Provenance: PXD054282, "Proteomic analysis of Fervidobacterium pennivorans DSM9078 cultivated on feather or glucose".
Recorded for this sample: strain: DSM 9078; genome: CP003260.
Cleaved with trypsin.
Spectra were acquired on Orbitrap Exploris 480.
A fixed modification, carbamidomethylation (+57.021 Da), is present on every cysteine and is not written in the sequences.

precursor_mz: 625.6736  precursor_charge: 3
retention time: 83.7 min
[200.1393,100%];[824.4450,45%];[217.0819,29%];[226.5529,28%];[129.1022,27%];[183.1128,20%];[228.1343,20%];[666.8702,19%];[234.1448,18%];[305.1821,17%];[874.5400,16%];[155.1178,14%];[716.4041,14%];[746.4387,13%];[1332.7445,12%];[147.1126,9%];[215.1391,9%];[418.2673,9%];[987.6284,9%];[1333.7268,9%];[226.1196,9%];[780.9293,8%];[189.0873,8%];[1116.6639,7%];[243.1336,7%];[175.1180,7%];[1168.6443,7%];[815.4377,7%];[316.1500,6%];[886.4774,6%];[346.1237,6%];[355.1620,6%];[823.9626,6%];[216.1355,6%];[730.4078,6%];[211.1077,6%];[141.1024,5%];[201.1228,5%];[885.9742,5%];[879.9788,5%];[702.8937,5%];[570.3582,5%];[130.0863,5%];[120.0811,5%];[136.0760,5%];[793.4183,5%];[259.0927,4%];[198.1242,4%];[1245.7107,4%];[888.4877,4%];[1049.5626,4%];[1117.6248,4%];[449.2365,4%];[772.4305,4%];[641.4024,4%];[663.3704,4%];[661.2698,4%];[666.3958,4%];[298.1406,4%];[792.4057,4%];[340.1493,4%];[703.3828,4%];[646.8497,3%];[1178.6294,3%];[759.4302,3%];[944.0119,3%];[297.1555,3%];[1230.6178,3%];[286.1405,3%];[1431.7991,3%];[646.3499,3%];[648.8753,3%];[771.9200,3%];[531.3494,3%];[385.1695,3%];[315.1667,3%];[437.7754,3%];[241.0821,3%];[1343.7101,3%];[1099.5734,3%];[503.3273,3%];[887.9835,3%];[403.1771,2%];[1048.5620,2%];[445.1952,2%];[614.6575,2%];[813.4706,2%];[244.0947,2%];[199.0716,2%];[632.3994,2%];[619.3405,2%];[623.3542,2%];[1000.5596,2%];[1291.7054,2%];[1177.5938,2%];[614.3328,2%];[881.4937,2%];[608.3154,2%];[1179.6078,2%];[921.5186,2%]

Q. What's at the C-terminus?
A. Lysine (K)

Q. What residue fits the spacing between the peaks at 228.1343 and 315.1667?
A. Difference 87.0324, in line with serine (S) (residue mass 87.0320).

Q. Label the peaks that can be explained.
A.
147.11  y1
234.14  y2
305.18  y3
418.27  y4
531.35  y5
632.40  y6
746.44  y7
874.54  y8
437.78  y8²⁺
987.63  y9
1116.66  y10
1245.71  y11
623.35  y11²⁺
1332.74  y12
666.87  y12²⁺
1431.80  y13
716.40  y13²⁺
780.93  y14²⁺
824.45  y15²⁺
228.13  b2
315.17  b3
129.10  y1-H2O
130.09  y1-NH3
216.14  y2-H2O
201.12  y4-NH3²⁺
771.92  y14-H2O²⁺
815.44  y15-H2O²⁺
211.11  b2-NH3
297.16  b3-H2O
298.14  b3-NH3
200.14  a2
189.09  SE-CO internal
199.07  SE-H2O internal
215.14  TL internal
217.08  SE internal
241.08  EE-H2O internal
243.13  EI internal
259.09  EE internal
316.15  SEV internal
346.12  SEE internal
445.20  EVSE internal

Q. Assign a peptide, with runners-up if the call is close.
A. NLSEVSEEIKNTLLASK
Probability: 99%

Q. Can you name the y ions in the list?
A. y1, y2, y3, y4, y5, y6, y7, y8, y9, y10, y11, y12, y13, y14 and y15.

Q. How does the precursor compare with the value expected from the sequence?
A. The calculated m/z equals 625.6738; accordingly, the error equals -0.4 ppm.